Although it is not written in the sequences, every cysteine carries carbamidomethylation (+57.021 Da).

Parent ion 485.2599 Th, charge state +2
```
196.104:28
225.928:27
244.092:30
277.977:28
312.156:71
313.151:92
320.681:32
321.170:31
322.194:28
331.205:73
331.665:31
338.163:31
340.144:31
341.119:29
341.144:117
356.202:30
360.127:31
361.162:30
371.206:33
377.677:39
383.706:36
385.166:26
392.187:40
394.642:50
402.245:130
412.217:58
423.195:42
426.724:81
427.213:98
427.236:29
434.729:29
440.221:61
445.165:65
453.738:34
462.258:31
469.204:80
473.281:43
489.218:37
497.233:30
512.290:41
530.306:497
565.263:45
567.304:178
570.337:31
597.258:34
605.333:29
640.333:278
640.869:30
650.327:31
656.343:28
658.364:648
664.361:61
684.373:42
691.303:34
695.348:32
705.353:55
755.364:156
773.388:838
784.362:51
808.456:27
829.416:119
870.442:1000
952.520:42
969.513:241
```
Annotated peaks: 244.092: int DQ, 312.156: b3, 321.170: y7-NH3++, 331.205: y3, 341.144: int PDQ, 402.245: y4, 426.724: y9-H2O++, 427.213: y9-NH3++, 469.204: int PDQGA, 473.281: y5, 497.233: b5, 530.306: y6, 658.364: y7, 773.388: y8, 870.442: y9, 969.513: precursor
Peptide candidates:
- VPDQGAAGVR [almost certain]
Molecular formula: C40H68N14O14
Mass error: +1.3 ppm
Share of listed intensity explained: 63%
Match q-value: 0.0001
Species: Homo sapiens

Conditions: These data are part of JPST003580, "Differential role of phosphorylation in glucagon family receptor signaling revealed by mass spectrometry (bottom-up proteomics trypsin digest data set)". The biological material was derived from Homo sapiens. Sample details: strain: FreeStyle 293-F; material: cells; treatment: vehicle (DMSO); time: 10 min. Cleavage enzyme: trypsin.